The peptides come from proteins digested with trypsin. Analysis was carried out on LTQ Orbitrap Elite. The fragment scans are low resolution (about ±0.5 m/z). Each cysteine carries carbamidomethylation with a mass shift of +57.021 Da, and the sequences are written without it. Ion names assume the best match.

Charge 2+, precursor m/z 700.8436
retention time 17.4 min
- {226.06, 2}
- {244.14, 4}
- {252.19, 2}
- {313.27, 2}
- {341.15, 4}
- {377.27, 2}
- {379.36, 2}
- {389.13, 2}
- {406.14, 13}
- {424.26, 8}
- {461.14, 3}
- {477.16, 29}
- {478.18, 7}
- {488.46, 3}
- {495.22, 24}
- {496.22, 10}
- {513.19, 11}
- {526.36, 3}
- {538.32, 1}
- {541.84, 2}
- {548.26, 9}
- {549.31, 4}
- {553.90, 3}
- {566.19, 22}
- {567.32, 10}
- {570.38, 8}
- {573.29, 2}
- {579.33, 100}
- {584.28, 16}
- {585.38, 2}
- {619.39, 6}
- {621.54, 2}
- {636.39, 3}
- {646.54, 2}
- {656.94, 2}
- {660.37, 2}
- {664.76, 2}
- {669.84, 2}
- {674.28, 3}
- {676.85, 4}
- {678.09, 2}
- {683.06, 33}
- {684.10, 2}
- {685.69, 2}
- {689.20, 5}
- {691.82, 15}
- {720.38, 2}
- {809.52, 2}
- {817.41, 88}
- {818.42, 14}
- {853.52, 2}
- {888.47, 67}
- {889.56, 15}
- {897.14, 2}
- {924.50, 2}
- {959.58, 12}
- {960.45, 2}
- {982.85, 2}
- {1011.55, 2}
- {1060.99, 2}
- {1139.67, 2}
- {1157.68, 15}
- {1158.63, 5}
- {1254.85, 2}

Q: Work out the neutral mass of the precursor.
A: Result 1399.673 Da; calc: (m/z − 1.00728) × 2.

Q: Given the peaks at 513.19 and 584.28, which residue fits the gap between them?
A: Here the gap is 71.09, a match for alanine (A) with its residue mass of 71.04.

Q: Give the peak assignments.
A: 579.33 = y11 2+; 817.41 = y7; 888.47 = y8; 495.22 = b5-H2O; 566.19 = b6-H2O; 584.28 = b6; 889.56 = y8 isotope; 1157.68 = y11; 691.82 = prec-H2O 2+; 818.42 = y7 isotope; 959.58 = y9; 513.19 = b5; 567.32 = b6-H2O isotope; 548.26 = y4; 570.38 = y11-H2O 2+; 424.26 = b4-H2O; 619.39 = y5; 1158.63 = y11 isotope; 244.14 = b2; 549.31 = y4 isotope; 341.15 = b3; 461.14 = y3; 636.39 = y12 2+; 853.52 = b9; 960.45 = y9 isotope; 226.06 = b2-H2O; 585.38 = b6 isotope; 720.38 = y6

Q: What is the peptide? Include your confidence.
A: ENPTAAPTASWQK [confident]

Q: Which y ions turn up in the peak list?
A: y3, y4, y5, y6, y7, y8, y9, y11 and y12.

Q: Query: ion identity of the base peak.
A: Peak m/z 579.33 -> y11 2+: the last 11 residues (PTAAPTASWQK), charge 2+.

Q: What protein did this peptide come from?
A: Aminotransferase class I/classII large domain-containing protein (Tb10.70.4120, Q38BR5), residues 528 to 540.

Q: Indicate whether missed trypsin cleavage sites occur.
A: None were missed.